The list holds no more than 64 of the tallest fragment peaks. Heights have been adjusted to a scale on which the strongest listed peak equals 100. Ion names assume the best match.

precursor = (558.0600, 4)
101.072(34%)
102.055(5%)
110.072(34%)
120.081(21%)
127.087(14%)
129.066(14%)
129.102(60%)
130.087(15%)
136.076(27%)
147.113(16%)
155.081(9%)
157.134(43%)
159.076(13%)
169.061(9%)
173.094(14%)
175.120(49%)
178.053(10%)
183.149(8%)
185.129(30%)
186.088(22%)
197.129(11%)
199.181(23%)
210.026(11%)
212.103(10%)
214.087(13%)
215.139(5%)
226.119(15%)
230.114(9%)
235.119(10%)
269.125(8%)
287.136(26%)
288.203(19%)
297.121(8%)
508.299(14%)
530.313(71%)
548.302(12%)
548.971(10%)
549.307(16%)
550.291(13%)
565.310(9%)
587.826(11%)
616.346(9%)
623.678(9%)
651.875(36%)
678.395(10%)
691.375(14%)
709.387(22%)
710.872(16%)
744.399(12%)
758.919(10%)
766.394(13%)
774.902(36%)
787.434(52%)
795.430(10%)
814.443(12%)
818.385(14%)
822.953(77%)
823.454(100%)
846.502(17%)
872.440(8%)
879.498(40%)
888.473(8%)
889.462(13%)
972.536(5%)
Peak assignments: y1 +R 175.120; y4 +PHV 508.299; y7 +PLQ 846.502; y9 2+ +GR 530.313; y10 2+ +D 587.826; y11 2+ +K 651.875; y12 2+ +D 709.387; y13 2+ +V 758.919; y14 2+ +G 787.434; y15 2+ +A 822.953; y15 3+ 548.971; y16 2+ +I 879.498; b2 +IA 185.129; y15-NH3 2+ 814.443; a2 157.134; AG internal 129.066; AT-H2O internal 155.081; TG internal 159.076; AT internal 173.094; GQ internal 186.088; ATG-H2O internal 212.103; QP internal 226.119; ATG internal 230.114; PH internal 235.119; TGQ-H2O internal 269.125; TGQ internal 287.136; immonium Q 101.072; immonium H 110.072; y15 3+ isotope 549.307; y15 2+ isotope 823.454
Interpretation: IATGQIAGVDKDGRPLQPHVR selected as M+1, probability 50% / IATGQ(+0.98)IAGVDKDGRPLQPHVR, probability 40%

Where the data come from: The specimen is from Homo sapiens. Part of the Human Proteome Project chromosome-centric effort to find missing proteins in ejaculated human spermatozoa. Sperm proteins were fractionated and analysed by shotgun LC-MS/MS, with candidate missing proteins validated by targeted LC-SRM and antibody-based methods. Sample conditions: material: ejaculated spermatozoa. Protease: trypsin. The fragmentation method was HCD.